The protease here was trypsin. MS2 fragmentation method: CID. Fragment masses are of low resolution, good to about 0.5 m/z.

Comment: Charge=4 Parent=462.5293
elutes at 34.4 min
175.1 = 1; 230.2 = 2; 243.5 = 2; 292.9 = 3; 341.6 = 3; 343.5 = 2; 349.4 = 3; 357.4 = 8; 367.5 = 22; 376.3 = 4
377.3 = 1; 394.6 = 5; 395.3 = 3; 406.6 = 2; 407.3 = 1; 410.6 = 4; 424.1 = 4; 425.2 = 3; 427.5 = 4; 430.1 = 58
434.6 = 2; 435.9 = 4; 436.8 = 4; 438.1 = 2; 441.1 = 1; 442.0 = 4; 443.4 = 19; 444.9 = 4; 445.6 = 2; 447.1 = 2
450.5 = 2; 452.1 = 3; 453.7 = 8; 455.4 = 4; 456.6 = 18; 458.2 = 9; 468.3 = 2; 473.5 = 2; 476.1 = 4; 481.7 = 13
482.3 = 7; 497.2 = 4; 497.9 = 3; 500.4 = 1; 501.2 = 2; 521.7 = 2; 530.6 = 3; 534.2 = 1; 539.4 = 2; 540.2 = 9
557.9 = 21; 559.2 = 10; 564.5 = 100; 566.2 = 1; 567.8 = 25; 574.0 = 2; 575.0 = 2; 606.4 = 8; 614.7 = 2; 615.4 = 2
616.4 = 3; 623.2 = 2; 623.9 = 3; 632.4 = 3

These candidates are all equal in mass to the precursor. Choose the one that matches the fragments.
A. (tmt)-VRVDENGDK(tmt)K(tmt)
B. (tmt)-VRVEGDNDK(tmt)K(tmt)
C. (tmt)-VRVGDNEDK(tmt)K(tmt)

Answer: B

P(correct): 0.99
Peak labels:
ion	m/z
b4(2+)	357.4
y2(2+)	367.5
y1	376.3
b6(2+)	443.4
precursor-18(4+)	458.2
y5(2+)	539.4
b8(2+)	557.9
y6(2+)	567.8
y7(2+)	632.4